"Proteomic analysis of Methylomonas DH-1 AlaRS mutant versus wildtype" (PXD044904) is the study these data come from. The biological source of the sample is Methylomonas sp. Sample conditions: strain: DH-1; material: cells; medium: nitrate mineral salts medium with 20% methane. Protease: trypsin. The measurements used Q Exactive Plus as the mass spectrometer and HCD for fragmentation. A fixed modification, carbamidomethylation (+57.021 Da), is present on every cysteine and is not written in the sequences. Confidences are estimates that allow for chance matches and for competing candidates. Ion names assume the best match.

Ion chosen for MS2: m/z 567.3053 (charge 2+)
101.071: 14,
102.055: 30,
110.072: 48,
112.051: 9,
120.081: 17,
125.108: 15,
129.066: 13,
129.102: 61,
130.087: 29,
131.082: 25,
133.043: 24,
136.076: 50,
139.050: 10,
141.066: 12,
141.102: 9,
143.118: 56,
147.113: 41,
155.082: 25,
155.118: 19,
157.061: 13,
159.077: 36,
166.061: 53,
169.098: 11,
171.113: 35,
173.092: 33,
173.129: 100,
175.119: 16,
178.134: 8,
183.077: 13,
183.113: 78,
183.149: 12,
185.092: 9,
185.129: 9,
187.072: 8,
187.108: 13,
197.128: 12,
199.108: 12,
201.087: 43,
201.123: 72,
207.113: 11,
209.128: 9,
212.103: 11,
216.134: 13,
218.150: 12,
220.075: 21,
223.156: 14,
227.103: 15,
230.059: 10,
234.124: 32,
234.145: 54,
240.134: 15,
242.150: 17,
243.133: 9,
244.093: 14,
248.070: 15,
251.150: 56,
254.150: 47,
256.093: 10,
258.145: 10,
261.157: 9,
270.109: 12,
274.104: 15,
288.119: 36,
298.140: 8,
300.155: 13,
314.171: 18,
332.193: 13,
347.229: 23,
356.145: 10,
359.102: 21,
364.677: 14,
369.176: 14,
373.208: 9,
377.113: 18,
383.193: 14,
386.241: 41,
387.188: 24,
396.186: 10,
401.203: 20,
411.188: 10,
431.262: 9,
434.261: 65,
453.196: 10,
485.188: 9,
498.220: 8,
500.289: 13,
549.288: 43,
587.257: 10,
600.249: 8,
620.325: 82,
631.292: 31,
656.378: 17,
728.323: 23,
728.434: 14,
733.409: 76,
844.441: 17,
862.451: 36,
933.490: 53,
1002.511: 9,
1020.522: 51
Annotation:
| m/z | ion |
|---|---|
| 147.11 | y1+ |
| 234.15 | y2+ |
| 347.23 | y3+ |
| 434.26 | y4+ |
| 549.29 | y5+ |
| 620.33 | y6+ |
| 733.41 | y7+ |
| 862.45 | y8+ |
| 933.49 | y9+ |
| 1020.52 | y10+ |
| 201.12 | b2+ |
| 401.20 | b4+ |
| 129.10 | y1-H2O+ |
| 130.09 | y1-NH3+ |
| 216.13 | y2-H2O+ |
| 844.44 | y8-H2O+ |
| 1002.51 | y10-H2O+ |
| 183.11 | b2-H2O+ |
| 254.15 | b3-H2O+ |
| 383.19 | b4-H2O+ |
| 173.13 | a2+ |
| 373.21 | a4+ |
| 256.09 | internal ADS-H2O |
| 270.11 | internal SAE-H2O |
| 274.10 | internal ADS |
| 288.12 | internal SAE |
| 300.16 | internal LAD |
| 314.17 | internal AEL |
| 387.19 | internal LADS |
| 102.06 | E immonium |
Putative peptide: LSAELADSLSK
Estimated confidence: secure
Modified residues: none
Calculated mass: 1132.5976 Da
Error: -1.3 ppm
Cleavages seen: 10 of 10
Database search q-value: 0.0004
Observed mass: 1132.596 Da
Order taken from the database: none